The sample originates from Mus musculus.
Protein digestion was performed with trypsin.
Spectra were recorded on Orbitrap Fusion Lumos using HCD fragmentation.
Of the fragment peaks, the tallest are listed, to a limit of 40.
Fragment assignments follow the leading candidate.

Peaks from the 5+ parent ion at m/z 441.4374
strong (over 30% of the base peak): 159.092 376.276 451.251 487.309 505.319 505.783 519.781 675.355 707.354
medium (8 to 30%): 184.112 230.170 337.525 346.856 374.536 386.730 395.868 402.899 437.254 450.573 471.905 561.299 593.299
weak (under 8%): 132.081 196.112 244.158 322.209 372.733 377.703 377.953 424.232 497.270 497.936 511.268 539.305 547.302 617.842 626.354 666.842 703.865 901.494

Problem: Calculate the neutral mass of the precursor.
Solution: The calculation (m/z − 1.00728) × 5 returns 2202.151 Da.

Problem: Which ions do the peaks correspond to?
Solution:
376.276  y1
505.319  y2
322.209  b3^2
386.730  b4^2
901.494  b5
451.251  b5^2
519.781  b6^2
346.856  b6^3
593.299  b7^2
395.868  b7^3
707.354  b9^2
471.905  b9^3
487.309  y2-H2O
244.158  y2-H2O^2
511.268  b6-NH3^2
159.092  imm(W)
230.170  tag ion

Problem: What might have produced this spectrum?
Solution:
1) RK(tmt)EEEHM(ox)IDWVEK(tmt) [almost certain]

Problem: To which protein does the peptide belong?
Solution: ATP synthase peripheral stalk subunit b, mitochondrial (Atp5pb, Q9CQQ7), residues 209 to 221.

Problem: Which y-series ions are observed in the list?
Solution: y1 and y2.

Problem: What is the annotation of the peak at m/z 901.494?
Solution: The peak at m/z 901.494 is b5: the first 5 residues (RKEEE), charge 1+.

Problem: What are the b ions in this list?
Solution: b3, b4, b5, b6, b7 and b9.